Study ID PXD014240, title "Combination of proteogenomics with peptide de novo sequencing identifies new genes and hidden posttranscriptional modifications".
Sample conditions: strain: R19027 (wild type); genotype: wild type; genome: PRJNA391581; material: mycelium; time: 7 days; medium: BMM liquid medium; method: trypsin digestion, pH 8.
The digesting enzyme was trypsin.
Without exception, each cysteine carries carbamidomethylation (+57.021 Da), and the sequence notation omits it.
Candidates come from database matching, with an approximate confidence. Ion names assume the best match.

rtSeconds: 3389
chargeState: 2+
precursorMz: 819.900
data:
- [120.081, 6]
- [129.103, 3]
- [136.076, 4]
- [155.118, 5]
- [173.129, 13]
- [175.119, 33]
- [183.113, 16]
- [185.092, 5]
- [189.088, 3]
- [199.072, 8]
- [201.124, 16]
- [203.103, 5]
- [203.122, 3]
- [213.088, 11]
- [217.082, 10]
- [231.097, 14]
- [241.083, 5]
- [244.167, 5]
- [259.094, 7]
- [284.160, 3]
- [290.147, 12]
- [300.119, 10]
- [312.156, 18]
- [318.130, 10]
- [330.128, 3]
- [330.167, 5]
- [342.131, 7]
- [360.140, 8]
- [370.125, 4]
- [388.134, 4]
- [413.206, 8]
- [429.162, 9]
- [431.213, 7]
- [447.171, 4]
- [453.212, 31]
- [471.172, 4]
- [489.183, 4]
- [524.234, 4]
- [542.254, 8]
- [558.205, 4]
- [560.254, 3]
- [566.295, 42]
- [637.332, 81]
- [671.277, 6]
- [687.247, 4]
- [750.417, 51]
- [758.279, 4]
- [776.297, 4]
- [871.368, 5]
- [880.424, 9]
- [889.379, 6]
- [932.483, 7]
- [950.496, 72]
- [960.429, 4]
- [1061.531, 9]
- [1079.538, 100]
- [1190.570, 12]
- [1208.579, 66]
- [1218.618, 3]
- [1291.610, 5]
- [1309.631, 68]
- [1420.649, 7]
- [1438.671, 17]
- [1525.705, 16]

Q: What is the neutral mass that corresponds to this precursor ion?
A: (m/z − 1.00728) × 2 = 1637.785 Da.

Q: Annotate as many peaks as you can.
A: 175.12 -> y1 +R | 290.15 -> y2 +D | 453.21 -> y3 +Y | 566.30 -> y4 +L | 637.33 -> y5 +A | 750.42 -> y6 +L | 950.50 -> y8 +EA | 1079.54 -> y9 +E | 1208.58 -> y10 +E | 1309.63 -> y11 +T | 1438.67 -> y12 +E | 1525.71 -> y13 +S | 201.12 -> b2 +LS | 330.17 -> b3 +E | 431.21 -> b4 +T | 560.25 -> b5 +E | 889.38 -> b8 +EEA | 932.48 -> y8-H2O | 1061.53 -> y9-H2O | 1190.57 -> y10-H2O | 1291.61 -> y11-H2O | 183.11 -> b2-H2O | 312.16 -> b3-H2O | 413.21 -> b4-H2O | 871.37 -> b8-H2O | 173.13 -> a2 | 189.09 -> int. SE-CO | 199.07 -> int. SE-H2O | 203.10 -> int. ET-CO | 213.09 -> int. ET-H2O | 217.08 -> int. SE | 231.10 -> int. ET | 241.08 -> int. EE-H2O | 259.09 -> int. EE | 300.12 -> int. SET-H2O | 318.13 -> int. SET | 330.13 -> int. EEA | 342.13 -> int. ETE-H2O | 360.14 -> int. ETE | 370.13 -> int. EEE-H2O | 388.13 -> int. EEE | 447.17 -> int. SETE | 489.18 -> int. ETEE | 136.08 -> Imm-Y

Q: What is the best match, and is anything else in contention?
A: LSETEEEALALYDR (near certain)

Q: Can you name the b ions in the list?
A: b2, b3, b4, b5 and b8.